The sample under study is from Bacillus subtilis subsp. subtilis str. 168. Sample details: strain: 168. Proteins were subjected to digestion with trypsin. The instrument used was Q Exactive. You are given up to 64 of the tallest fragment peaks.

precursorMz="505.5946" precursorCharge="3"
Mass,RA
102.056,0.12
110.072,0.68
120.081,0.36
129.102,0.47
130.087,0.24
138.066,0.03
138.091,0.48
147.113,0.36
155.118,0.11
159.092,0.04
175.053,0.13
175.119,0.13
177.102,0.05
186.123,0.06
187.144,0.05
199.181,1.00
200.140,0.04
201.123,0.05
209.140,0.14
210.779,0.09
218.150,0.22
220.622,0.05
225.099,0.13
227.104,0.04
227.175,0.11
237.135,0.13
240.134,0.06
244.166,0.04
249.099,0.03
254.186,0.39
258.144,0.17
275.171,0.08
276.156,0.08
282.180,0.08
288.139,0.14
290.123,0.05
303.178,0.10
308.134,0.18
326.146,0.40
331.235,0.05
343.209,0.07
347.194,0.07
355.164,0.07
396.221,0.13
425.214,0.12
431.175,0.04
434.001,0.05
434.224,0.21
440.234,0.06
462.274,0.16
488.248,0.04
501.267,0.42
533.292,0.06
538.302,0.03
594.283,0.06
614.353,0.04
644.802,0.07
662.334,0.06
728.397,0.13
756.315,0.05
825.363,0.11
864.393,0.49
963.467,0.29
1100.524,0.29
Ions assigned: 147.11 y1+ +K, 276.16 y2+ +E, 347.19 y3+ +A, 434.22 y4+ +S, 533.29 y5+ +V, 662.33 y6+ +E, 864.39 y8+ +SD, 963.47 y9+ +V, 1100.52 y10+ +H, 594.28 y11++ +S, 644.80 y12++ +T, 227.18 b2+ +LI, 129.10 y1-H2O+, 130.09 y1-NH3+, 258.14 y2-H2O+, 199.18 a2+, 209.14 HV-CO internal, 225.10 SH internal, 237.14 HV internal, 308.13 TSH-H2O internal, 326.15 TSH internal, 425.21 TSHV internal, 431.18 VSDE internal, 102.06 imm(E), 110.07 imm(H)
Rank 1: LITSHVSDEVSAEK
Posterior probability: 0.99
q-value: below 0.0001 | Taxon: Bacillus subtilis | Neutral mass: 1513.762 Da | Order taken from the database: S7-D8